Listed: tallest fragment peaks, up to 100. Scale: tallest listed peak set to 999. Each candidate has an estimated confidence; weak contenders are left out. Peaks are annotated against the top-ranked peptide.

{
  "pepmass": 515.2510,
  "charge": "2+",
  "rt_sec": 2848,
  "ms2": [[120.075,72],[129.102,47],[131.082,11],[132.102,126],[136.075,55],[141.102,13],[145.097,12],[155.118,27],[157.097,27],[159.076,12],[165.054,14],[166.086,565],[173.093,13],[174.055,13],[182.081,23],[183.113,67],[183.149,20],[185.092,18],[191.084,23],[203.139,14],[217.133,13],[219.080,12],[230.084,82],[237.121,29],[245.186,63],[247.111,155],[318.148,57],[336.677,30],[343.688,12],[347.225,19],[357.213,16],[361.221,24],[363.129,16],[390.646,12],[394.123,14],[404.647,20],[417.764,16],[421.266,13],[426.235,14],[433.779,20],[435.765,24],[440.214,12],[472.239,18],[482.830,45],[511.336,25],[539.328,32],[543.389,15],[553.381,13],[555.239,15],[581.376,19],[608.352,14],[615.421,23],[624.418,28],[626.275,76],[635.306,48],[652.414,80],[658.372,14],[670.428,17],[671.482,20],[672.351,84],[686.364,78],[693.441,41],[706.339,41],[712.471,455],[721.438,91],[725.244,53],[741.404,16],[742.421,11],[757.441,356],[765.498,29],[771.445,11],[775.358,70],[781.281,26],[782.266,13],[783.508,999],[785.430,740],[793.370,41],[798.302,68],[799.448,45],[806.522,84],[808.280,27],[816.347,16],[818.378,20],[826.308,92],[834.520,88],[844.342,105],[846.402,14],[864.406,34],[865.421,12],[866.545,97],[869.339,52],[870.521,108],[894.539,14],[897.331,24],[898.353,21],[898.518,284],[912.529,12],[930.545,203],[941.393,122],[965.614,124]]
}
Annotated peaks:
  136.075 imm Y
  166.086 y1
  237.121 y2
  357.213 b3
  472.239 b4
  635.306 b5
  706.339 b6
  775.358 b7-H2O
  793.370 b7
  846.402 b8-H2O
  864.406 b8
Candidate: KLDDYASAF
Certainty: probable
Monoisotopic mass: 1028.4815 Da; Explained intensity: 13%; Bonds covered: 6 of 8; Source protein: Protein HTATIP2 (HTATIP2, Q9BUP3); Location: 74-82; Species: Homo sapiens
Apparently also in the isolation window: VM(+15.99)APRTLLL [z=2] - y1 132.102, y2 245.186, b2 247.111, b3 318.148, y5 615.421, b6 672.351, y6 712.471, y7 783.508, b7 785.430, b8 898.518, y8 930.545

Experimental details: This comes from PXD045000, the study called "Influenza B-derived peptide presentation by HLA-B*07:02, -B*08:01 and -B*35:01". Biological source: Homo sapiens. Experimental condition: strain: C1R.B*35:01; material: B-lymphoblastoid cells; genotype: transfected with HLA-B*35:01; treatment: uninfected; extract: HLA class I peptides immunopurified with W6/32 antibody; fraction: pool 8. There was no protease digestion in this experiment. Mass spectrometer: Q Exactive.